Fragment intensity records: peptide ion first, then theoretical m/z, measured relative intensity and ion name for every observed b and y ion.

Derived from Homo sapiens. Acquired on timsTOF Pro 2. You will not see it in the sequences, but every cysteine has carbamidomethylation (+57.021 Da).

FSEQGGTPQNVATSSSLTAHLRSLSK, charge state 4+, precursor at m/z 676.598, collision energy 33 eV
#1 {235.108, 35} b2
#2 {364.150, 10} b3
#3 {492.209, 16} b4
#4 {549.230, 38} b5
#5 {590.362, 49} y5
#6 {606.252, 22} b6
#7 {606.857, 33} y11²⁺
#8 {693.889, 49} y13²⁺
#9 {703.446, 19} y6
#10 {707.299, 20} b7
#11 {744.412, 43} y14²⁺
#12 {779.931, 100} y15²⁺
#13 {829.465, 57} y16²⁺
#14 {840.505, 19} y7
#15 {886.487, 89} y17²⁺
#16 {911.542, 25} y8
#17 {932.411, 47} b9
#18 {950.516, 40} y18²⁺
#19 {999.042, 47} y19²⁺
#20 {1012.590, 19} y9
#21 {1046.454, 57} b10
#22 {1212.706, 22} y11

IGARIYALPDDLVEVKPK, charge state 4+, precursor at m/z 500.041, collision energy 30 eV
#1 {199.629, 3} b4²⁺
#2 {244.166, 29} y2
#3 {337.703, 59} b6²⁺
#4 {350.224, 57} y6²⁺
#5 {372.261, 33} y3
#6 {398.251, 24} b4
#7 {471.329, 18} y4
#8 {511.335, 40} b5
#9 {570.319, 33} y10²⁺
#10 {593.317, 40} b11²⁺
#11 {600.372, 69} y5
#12 {626.861, 33} y11²⁺
#13 {674.398, 41} b6
#14 {699.440, 99} y6
#15 {745.436, 100} b7
#16 {812.524, 26} y7
#17 {858.520, 27} b8
#18 {927.551, 19} y8
#19 {955.572, 3} b9
#20 {1042.578, 28} y9
#21 {1070.599, 25} b10
#22 {1139.631, 16} y10
#23 {1185.626, 53} b11
#24 {1298.710, 18} b12

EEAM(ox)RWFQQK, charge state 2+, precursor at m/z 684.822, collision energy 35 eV
#1 {330.130, 68} b3
#2 {403.230, 49} y3
#3 {477.165, 64} b4
#4 {736.378, 100} y5
#5 {819.345, 42} b6
#6 {892.479, 25} y6
#7 {966.414, 80} b7
#8 {1094.472, 31} b8
#9 {1110.551, 49} y8
#10 {1222.531, 39} b9